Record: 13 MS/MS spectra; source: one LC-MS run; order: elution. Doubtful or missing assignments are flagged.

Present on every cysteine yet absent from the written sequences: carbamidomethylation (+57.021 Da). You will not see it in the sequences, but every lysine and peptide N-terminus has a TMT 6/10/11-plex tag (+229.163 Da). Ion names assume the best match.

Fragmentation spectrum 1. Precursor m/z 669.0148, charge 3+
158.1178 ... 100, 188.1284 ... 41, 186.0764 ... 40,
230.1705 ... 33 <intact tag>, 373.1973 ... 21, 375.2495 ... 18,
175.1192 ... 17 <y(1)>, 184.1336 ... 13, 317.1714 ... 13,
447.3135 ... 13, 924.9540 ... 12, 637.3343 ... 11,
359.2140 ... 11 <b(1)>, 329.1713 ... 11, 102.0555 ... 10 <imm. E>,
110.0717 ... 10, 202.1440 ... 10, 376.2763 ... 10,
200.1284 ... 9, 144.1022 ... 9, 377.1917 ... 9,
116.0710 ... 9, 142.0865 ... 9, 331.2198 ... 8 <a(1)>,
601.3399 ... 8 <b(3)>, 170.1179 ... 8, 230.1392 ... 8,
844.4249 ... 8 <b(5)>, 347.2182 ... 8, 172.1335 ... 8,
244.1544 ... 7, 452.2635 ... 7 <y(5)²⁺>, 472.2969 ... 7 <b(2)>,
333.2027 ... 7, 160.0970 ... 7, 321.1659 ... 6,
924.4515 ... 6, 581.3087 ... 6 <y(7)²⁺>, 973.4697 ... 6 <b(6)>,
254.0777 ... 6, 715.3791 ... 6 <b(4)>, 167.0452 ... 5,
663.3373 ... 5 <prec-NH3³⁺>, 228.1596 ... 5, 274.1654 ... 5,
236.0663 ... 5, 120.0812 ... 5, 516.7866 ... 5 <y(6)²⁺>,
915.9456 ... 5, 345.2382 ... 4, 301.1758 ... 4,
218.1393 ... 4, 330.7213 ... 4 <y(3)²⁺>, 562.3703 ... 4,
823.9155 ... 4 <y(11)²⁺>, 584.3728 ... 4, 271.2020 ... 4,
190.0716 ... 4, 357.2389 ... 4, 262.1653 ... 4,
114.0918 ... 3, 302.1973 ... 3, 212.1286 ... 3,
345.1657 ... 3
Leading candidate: ELENEEENEQKR (confidence 75%); another sequence or form (confidence 25%)

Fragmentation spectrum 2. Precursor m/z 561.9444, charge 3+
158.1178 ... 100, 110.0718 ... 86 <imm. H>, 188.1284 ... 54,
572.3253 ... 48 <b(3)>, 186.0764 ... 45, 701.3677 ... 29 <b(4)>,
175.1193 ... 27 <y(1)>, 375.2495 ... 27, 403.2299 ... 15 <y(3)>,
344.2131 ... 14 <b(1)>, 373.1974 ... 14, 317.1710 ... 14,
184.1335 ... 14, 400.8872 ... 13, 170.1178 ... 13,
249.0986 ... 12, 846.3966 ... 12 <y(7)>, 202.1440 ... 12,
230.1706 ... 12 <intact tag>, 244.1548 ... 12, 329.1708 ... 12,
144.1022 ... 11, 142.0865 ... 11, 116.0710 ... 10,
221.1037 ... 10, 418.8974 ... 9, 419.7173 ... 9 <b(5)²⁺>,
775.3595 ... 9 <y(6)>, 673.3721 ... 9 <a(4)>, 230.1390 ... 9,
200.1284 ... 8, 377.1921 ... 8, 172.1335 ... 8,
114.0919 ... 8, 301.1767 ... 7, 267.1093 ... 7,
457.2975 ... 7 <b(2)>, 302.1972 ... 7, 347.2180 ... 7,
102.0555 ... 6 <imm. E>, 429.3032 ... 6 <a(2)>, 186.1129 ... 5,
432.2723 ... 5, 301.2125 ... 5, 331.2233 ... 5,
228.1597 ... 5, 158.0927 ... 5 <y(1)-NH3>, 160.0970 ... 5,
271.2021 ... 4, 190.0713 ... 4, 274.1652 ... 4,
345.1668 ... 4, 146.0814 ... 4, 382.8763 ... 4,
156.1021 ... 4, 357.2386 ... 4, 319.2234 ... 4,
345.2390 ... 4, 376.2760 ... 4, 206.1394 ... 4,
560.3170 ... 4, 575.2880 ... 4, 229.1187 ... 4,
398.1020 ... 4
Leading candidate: NIDEHANE(me)DVER (confidence 70%); NIDEHANED(me)VER (confidence 15%); another sequence or form (confidence 15%)
These differ only in where the modification sits.

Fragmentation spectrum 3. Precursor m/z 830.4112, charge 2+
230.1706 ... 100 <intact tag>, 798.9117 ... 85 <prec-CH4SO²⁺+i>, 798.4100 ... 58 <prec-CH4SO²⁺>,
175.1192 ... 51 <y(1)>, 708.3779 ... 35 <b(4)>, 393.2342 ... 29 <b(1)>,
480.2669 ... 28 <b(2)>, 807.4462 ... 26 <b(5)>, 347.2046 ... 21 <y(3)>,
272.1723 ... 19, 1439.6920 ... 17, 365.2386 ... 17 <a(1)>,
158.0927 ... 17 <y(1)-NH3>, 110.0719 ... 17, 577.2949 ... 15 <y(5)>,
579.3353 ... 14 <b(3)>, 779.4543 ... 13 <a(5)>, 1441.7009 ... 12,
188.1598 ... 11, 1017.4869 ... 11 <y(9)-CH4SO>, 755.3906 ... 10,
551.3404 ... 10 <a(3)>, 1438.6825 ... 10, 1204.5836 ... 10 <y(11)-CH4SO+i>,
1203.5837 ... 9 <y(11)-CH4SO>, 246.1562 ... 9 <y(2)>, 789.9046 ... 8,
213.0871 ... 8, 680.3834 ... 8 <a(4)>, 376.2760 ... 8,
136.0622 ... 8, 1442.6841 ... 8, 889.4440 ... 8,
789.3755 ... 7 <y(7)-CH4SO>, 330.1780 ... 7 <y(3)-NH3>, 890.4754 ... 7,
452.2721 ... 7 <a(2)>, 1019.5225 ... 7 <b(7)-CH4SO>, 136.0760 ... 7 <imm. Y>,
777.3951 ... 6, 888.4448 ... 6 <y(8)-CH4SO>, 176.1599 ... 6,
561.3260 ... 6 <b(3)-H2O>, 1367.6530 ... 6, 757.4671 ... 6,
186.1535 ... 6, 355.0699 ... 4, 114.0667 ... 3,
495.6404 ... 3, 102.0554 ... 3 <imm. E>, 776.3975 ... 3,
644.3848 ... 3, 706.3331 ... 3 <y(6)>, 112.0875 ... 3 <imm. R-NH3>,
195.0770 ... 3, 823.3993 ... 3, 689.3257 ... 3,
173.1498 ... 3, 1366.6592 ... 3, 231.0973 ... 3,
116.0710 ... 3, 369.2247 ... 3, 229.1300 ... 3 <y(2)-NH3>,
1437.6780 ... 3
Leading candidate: YSVEVM(ox)ETETAR (confidence 99%)
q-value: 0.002
Termini: one end was not made by the enzyme
Order not shown by the fragments: T8-E9

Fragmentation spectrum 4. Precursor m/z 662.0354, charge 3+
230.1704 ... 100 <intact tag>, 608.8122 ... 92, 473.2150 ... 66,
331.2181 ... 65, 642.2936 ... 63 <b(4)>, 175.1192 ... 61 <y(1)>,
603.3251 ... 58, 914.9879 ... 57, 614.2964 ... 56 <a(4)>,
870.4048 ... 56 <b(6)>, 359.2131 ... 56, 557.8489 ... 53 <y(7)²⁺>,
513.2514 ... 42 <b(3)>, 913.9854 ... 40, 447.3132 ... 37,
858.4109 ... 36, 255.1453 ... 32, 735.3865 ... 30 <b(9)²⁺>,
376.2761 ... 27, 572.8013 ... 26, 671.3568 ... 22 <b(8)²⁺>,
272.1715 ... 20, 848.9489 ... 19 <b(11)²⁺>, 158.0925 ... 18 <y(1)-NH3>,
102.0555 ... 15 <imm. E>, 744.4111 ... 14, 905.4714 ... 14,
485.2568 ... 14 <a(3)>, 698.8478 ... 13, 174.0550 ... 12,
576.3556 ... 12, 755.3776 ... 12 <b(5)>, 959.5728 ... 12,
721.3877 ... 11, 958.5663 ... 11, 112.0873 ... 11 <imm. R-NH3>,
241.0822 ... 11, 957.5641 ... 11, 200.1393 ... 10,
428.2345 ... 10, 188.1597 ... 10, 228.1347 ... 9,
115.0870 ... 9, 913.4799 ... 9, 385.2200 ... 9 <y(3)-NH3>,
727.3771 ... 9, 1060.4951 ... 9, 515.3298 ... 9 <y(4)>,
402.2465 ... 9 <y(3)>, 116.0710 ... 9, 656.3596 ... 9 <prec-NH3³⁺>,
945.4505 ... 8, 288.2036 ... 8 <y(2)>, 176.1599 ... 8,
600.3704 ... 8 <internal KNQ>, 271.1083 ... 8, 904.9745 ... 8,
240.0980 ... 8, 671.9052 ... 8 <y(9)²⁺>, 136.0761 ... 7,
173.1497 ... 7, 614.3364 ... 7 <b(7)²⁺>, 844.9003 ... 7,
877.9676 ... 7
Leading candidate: D(-h2o)GEEIDKNQINIR (confidence 80%); DGE(-h2o)EIDKNQINIR (confidence 10%)
These differ only in where the modification sits.

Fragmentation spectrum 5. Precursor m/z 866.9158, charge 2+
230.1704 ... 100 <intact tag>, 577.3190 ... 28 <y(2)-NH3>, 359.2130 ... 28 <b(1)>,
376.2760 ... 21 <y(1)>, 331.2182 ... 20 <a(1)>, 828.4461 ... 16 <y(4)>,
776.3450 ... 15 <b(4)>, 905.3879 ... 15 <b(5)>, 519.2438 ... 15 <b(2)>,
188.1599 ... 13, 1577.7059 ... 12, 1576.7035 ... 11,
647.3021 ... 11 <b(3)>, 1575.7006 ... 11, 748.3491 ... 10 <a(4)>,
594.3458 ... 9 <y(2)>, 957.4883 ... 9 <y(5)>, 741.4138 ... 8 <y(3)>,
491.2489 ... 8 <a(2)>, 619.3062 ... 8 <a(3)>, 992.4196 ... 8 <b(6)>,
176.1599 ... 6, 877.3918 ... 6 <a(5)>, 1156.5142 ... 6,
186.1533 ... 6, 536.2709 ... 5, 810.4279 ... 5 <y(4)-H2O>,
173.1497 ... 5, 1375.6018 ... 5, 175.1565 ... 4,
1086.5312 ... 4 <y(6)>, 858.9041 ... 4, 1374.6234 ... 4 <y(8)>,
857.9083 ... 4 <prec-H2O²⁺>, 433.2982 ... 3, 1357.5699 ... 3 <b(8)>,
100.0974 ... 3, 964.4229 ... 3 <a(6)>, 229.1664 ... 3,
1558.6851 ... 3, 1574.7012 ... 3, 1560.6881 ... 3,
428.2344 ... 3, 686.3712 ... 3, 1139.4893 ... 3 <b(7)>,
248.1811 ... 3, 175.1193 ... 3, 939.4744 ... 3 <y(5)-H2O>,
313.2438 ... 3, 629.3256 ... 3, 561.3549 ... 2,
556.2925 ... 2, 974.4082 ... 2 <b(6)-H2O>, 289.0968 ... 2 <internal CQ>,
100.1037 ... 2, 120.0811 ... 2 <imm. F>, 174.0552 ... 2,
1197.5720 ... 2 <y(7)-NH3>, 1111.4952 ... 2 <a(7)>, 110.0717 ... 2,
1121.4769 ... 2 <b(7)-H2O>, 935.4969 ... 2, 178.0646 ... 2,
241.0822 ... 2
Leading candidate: ECQEESFW(diox)K (confidence 90%)
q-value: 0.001
Order not shown by the fragments: none

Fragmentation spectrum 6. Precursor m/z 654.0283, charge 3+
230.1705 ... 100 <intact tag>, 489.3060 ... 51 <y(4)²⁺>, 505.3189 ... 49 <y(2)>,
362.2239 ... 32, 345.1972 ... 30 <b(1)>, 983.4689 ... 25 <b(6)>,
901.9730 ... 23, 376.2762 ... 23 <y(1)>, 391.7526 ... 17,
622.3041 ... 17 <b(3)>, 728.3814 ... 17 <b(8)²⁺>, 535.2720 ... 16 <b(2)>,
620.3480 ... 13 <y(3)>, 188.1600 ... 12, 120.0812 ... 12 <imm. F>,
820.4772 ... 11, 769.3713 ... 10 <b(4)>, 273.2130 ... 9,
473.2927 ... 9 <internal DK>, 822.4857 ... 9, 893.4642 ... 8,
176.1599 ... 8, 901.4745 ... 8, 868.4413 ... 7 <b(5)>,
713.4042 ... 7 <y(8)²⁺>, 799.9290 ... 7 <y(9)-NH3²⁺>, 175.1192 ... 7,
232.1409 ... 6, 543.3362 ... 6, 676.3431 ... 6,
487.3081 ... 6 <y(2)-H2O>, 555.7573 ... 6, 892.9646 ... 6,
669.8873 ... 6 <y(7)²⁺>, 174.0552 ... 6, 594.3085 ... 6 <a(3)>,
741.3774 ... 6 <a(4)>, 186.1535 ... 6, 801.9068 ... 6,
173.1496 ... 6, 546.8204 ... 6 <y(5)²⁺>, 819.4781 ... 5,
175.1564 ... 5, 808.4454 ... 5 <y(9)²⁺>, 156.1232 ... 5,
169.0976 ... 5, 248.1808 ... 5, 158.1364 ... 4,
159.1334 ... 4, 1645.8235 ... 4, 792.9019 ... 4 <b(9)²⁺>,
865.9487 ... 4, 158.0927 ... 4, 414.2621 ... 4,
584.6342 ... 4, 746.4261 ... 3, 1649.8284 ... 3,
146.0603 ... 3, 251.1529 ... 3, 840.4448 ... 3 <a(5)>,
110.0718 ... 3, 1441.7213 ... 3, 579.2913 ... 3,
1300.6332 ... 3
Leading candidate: DW(kyn)SFVDKDEK (confidence 90%)
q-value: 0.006
Order not shown by the fragments: none

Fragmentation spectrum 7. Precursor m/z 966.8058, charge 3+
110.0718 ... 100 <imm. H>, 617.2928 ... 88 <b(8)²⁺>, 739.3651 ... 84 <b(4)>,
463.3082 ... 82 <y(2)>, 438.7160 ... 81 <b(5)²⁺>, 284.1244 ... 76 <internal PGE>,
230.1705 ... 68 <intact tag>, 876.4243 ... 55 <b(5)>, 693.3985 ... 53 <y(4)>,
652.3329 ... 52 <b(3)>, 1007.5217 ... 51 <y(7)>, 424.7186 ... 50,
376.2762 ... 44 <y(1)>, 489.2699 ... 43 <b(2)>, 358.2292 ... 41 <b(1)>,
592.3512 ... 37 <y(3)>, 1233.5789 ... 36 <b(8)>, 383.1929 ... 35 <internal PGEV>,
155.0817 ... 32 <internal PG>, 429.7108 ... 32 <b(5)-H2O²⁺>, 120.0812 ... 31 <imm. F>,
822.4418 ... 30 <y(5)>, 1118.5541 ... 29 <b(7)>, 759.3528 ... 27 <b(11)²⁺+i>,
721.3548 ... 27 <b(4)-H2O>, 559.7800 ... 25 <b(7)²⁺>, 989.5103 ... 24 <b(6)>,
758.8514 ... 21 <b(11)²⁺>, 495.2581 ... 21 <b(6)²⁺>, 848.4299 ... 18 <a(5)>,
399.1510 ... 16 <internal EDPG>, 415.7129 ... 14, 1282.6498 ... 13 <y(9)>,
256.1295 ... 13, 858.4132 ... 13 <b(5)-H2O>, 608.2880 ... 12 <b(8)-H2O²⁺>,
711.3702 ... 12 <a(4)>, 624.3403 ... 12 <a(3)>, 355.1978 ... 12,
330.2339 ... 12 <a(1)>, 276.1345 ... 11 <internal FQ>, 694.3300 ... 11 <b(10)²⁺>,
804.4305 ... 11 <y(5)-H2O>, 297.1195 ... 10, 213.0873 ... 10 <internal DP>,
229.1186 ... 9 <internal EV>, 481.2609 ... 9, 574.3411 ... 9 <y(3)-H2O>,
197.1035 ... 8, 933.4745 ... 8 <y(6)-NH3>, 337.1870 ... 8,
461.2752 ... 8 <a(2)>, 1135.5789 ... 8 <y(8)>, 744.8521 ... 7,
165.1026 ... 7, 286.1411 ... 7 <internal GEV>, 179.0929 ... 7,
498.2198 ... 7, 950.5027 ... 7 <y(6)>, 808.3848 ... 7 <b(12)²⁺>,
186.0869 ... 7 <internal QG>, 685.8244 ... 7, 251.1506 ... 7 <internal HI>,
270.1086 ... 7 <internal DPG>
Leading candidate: QMYSHIEDPGEVFQGQETESK selected as M+1 (confidence 99%)
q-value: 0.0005
Order not shown by the fragments: P9-G10

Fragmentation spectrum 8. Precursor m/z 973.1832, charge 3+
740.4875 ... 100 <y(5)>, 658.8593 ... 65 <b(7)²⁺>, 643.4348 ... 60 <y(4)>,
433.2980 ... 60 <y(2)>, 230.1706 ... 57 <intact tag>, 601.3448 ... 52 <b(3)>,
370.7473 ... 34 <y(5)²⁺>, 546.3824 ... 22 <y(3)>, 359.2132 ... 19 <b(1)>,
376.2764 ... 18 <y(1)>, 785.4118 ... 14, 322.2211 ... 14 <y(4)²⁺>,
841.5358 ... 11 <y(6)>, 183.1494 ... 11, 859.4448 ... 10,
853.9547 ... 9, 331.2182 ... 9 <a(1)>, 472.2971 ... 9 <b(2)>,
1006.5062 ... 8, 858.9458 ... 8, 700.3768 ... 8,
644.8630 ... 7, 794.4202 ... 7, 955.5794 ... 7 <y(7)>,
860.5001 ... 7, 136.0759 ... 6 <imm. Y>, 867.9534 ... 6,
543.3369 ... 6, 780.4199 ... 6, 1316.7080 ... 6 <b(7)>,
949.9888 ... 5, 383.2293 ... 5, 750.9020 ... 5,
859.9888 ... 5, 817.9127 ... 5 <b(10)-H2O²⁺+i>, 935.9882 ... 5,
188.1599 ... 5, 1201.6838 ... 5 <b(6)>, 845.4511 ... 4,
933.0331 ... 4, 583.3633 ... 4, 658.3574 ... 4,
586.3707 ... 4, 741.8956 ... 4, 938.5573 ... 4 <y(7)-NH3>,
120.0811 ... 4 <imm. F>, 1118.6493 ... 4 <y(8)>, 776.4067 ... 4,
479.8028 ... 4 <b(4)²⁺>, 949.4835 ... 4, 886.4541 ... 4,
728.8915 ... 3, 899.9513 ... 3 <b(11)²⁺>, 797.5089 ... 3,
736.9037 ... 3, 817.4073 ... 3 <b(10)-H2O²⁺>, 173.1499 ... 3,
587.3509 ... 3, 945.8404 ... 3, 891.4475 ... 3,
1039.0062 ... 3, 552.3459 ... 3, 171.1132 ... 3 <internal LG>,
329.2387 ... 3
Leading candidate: EIEKQDDM(ox)TSFYNTPPLGK selected as M+1 (confidence 99%)
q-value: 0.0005
Order not shown by the fragments: Q5-D6, M8-F11

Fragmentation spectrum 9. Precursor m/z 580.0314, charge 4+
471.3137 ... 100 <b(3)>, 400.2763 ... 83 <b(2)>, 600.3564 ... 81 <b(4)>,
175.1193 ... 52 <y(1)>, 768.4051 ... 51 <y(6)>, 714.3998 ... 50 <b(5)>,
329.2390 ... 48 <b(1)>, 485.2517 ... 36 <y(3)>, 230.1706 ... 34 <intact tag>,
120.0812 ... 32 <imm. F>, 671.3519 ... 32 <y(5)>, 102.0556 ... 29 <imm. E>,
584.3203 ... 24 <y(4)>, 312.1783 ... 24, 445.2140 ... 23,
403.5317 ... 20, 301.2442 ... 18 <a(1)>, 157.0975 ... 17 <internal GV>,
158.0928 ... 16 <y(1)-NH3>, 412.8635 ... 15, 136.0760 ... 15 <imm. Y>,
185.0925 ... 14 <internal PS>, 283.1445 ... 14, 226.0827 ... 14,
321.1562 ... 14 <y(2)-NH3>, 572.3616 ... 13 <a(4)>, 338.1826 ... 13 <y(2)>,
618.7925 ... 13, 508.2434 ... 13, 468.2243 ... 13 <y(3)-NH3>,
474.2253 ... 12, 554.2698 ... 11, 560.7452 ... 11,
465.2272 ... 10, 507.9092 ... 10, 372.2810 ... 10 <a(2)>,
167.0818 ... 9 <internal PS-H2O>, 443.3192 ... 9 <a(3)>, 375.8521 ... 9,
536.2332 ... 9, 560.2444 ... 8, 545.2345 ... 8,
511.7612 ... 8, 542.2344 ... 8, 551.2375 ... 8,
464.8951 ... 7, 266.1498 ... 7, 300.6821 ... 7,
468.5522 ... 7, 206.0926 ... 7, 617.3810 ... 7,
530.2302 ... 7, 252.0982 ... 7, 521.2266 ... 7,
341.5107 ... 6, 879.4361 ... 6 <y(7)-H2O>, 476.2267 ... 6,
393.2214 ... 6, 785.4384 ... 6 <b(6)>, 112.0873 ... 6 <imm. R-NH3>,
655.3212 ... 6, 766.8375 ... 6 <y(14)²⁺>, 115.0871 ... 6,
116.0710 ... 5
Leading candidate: VAAENAAGVGEPSEPSVFYR and a calcium ion in place of two protons (+37.947 Da), position not fixed by the fragments (confidence 90%)

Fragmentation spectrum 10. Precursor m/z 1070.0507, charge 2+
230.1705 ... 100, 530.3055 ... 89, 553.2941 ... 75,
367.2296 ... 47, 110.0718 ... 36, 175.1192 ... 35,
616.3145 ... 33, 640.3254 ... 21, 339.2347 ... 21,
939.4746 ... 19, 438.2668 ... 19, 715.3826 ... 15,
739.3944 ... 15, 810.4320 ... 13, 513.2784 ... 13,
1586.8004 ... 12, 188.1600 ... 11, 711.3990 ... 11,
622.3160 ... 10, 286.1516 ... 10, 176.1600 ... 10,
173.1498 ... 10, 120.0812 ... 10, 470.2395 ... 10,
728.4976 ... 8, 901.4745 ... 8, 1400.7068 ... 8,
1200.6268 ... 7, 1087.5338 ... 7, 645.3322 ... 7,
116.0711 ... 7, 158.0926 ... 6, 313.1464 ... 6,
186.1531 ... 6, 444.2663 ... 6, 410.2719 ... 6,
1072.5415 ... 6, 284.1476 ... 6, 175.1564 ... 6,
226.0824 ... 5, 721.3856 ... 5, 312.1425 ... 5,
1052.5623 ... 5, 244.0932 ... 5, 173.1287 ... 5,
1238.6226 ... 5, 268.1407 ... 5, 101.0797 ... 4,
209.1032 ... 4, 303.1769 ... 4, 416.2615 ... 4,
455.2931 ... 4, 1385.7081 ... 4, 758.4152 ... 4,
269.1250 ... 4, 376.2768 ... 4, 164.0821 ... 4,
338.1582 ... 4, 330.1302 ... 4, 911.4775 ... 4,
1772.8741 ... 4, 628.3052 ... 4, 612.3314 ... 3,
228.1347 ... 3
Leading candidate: none found

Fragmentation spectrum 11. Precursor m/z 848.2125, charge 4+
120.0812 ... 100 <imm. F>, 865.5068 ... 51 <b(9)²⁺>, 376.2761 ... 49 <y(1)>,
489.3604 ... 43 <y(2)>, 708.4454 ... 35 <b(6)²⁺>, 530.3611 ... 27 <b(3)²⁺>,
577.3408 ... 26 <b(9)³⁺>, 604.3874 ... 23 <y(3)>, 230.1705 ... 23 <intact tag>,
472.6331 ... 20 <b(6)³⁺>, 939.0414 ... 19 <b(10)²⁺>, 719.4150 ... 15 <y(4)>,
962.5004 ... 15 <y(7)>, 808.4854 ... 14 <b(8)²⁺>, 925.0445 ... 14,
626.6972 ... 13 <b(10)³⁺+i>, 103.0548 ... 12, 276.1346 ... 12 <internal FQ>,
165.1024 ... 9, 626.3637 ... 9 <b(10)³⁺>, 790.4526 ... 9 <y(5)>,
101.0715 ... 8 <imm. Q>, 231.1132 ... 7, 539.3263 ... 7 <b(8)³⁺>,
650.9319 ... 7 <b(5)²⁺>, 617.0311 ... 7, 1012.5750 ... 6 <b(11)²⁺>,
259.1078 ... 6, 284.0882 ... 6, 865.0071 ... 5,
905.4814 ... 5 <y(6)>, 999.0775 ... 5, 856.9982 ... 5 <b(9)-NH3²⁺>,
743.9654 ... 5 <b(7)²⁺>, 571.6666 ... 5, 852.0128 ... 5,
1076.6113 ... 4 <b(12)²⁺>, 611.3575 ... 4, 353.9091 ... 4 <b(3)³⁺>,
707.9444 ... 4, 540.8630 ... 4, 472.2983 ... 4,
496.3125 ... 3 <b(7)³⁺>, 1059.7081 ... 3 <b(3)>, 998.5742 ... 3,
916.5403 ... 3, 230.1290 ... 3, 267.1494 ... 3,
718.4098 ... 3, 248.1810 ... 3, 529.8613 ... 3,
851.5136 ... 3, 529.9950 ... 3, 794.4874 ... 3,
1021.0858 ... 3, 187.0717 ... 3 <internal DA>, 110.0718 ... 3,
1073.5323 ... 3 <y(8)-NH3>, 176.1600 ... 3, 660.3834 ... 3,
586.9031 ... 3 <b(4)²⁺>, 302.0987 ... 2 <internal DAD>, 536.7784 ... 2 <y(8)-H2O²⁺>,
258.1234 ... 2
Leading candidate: KKDLQDAENFFQFQGDADDLK selected as M+1 (confidence 99%)
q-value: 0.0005
Order not shown by the fragments: K1-D3, F13-Q14

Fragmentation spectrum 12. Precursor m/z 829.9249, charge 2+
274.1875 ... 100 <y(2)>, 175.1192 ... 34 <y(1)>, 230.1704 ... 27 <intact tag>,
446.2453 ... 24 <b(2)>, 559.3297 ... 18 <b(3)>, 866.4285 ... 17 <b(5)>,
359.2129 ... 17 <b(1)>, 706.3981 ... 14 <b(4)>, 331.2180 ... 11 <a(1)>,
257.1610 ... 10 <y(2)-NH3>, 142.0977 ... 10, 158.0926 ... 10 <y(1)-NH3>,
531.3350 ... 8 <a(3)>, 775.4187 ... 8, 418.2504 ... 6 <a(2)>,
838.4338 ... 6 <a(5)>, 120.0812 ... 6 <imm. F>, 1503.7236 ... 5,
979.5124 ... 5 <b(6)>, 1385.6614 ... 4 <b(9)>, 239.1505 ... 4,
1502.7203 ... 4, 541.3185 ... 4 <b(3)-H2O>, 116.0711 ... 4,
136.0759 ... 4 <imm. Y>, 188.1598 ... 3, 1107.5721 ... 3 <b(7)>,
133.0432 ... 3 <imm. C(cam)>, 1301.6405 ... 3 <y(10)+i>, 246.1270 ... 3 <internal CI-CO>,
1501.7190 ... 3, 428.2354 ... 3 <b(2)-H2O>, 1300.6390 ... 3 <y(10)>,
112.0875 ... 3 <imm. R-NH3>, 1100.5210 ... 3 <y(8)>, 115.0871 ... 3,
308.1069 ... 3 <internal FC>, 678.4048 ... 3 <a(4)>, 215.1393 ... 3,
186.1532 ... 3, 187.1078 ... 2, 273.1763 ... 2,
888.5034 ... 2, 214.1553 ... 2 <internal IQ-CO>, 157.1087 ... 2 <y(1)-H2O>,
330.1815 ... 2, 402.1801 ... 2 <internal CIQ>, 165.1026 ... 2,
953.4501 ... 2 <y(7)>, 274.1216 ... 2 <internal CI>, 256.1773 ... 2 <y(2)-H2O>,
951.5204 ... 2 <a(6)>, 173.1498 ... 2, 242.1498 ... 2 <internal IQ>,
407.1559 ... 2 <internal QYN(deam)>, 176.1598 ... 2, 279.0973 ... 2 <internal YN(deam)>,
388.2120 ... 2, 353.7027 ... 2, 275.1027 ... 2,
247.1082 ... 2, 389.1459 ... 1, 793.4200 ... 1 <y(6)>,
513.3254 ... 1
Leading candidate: ESIFCIQYN(deam)VR (confidence 99%)
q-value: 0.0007
Order not shown by the fragments: Y8-N9

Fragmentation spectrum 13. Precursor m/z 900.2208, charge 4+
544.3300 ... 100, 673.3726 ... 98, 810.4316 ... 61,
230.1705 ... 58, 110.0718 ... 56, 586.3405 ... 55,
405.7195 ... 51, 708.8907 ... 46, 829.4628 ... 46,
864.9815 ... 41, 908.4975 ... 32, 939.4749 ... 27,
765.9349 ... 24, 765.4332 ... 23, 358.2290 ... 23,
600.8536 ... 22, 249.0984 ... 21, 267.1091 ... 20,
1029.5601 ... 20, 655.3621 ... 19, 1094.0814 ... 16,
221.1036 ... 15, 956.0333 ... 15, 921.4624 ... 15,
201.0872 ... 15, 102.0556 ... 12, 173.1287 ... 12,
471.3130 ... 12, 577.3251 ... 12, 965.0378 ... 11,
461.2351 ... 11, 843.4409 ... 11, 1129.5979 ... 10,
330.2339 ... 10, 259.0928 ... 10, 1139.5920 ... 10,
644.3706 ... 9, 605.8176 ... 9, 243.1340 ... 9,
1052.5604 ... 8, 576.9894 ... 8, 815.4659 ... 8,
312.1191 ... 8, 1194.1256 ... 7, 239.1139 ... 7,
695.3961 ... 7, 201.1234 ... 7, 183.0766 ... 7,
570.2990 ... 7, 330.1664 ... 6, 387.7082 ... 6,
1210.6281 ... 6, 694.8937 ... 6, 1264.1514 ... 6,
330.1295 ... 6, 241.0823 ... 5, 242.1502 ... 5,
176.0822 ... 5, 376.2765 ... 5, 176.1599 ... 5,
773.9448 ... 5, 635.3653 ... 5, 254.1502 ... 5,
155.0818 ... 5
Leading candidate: no peptide assigned

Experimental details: The material is from Mus musculus. Experimental condition: strain: C57BL/6 background; material: tibialis anterior muscle; health: mixed: healthy and Duchenne muscular dystrophy models; multiplexed genotypes: wild type, mdx, mdx52 (3 mice each); fraction: IEF fraction 33. Enzyme: trypsin. Fragmentation: HCD; instrument: Q Exactive.